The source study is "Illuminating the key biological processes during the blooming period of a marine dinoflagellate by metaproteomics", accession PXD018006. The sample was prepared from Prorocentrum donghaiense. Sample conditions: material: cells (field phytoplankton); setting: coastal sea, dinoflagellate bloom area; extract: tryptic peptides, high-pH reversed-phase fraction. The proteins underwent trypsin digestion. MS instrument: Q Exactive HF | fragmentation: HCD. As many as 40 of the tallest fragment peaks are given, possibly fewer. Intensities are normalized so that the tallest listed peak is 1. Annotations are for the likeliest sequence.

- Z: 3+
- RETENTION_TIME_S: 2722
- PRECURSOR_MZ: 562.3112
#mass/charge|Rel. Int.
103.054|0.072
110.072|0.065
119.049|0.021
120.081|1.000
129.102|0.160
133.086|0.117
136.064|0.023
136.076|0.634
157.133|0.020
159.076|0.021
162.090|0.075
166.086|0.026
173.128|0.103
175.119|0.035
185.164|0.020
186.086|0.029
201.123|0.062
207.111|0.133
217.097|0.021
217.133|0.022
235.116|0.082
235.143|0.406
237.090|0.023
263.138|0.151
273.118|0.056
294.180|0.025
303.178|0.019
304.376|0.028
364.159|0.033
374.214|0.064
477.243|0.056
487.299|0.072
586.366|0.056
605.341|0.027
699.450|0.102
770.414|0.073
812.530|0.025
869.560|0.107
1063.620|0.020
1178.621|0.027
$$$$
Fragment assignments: 175.119 (y1), 303.178 (y3), 374.214 (y4), 487.299 (y5), 586.366 (y6), 699.450 (y7), 812.530 (y8), 869.560 (y9), 263.138 (b2), 235.143 (a2), 110.072 (imm H), 120.081 (imm F), 136.076 (imm Y)
Matches:
1. YVFPDGHGIIVLAAGR [0.99]
Monoisotopic mass: 1683.9097 Da
Mass error: +1.2 ppm
Intensity explained: 67%
Backbone bonds with an ion: 9 of 15
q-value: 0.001
Observed mass: 1683.912 Da